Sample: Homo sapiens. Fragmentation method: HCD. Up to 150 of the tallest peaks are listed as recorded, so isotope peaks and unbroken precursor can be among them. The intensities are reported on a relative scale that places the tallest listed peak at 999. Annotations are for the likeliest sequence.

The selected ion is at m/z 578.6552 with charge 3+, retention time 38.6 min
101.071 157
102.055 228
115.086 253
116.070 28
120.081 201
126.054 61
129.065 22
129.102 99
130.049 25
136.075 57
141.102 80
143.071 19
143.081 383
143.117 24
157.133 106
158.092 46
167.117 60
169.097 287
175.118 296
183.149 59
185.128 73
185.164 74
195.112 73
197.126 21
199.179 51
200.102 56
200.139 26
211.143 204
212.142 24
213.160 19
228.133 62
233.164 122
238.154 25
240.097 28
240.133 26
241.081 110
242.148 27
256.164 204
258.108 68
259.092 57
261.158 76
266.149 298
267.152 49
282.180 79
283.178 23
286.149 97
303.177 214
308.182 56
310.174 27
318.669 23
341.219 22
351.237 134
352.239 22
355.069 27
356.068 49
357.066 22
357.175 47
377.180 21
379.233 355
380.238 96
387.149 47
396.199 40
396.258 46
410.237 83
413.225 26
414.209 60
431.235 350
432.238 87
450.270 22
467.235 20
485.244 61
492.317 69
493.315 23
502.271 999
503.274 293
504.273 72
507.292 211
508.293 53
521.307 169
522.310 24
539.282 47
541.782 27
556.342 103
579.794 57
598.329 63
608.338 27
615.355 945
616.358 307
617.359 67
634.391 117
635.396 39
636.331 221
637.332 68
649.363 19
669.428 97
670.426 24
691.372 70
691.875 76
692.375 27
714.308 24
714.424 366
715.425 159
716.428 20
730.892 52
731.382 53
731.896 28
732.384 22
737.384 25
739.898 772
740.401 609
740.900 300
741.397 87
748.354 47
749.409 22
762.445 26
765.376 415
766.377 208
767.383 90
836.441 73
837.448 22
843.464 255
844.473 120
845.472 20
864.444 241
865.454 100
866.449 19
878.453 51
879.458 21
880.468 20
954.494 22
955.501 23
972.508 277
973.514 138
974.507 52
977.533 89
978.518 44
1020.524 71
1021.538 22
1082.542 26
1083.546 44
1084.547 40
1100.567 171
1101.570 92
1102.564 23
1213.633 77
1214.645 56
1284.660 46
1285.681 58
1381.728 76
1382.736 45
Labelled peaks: Q immonium = 101.071 | E immonium = 102.055 | a2 = 115.086 | int. PA-CO = 141.102 | b2 = 143.081 | int. AL-CO = 157.133 | y1-NH3 = 158.092 | int. PP-CO = 167.117 | int. PA = 169.097 | y1 = 175.118 | int. LP-CO = 183.149 | int. AL = 185.128 | int. VL-CO = 185.164 | int. PP = 195.112 | int. AQ = 200.102 | int. LP = 211.143 | int. VL = 213.160 | b3-H2O = 238.154 | int. QE-H2O = 240.097 | int. EE-H2O = 241.081 | int. IQ = 242.148 | b3 = 256.164 | int. QE = 258.108 | int. EE = 259.092 | int. PPA = 266.149 | int. PPA+i = 267.152 | int. ALP = 282.180 | y2-NH3 = 286.149 | y2 = 303.177 | y5²⁺ = 308.182 | int. ALPP = 379.233 | int. ALPP+i = 380.238 | int. QEE = 387.149 | int. PAIQ = 410.237 | y3-H2O = 413.225 | y3-NH3 = 414.209 | y3 = 431.235 | y3+i = 432.238 | b5 = 450.270 | y4-NH3 = 485.244 | a6 = 493.315 | y4 = 502.271 | y4+i = 503.274 | y4+2i = 504.273 | int. PPAIQ = 507.292 | int. PPAIQ+i = 508.293 | b6 = 521.307 | b6+i = 522.310 | int. PAIQE = 539.282 | y9-H2O²⁺ = 541.782 | y5-NH3 = 598.329 | y5 = 615.355 | y5+i = 616.358 | y5+2i = 617.359 | b7 = 634.391 | b7+i = 635.396 | int. PPAIQE = 636.331 | int. PPAIQE+i = 637.332 | y12²⁺ = 691.372 | y12²⁺+i = 691.875 | y12²⁺+2i = 692.375 | y6 = 714.424 | y6+i = 715.425 | y6+2i = 716.428 | y13-H2O²⁺ = 730.892 | y13-NH3²⁺ = 731.382 | y13²⁺ = 739.898 | y13²⁺+i = 740.401 | y13²⁺+2i = 740.900 | y13²⁺+3i = 741.397 | b8 = 762.445 | y7 = 843.464 | y7+i = 844.473 | y7+2i = 845.472 | y8-H2O = 954.494 | y8-H2O+i = 955.501 | y8 = 972.508 | y8+i = 973.514 | b10 = 1020.524 | y9-NH3 = 1083.546 | y9-NH3+i = 1084.547 | y9 = 1100.567 | y9+i = 1101.570 | y9+2i = 1102.564 | y12 = 1381.728 | y12+i = 1382.736
Candidate: AALPPAIQEEVLAQQR, almost certain, 99%
Formula: C76H128N22O24
Precursor mass error: -2.0 ppm
Intensity explained: 77%
Protein match: E3 ubiquitin-protein ligase HUWE1 (HUWE1, Q7Z6Z7)
Residues the ladder does not order: none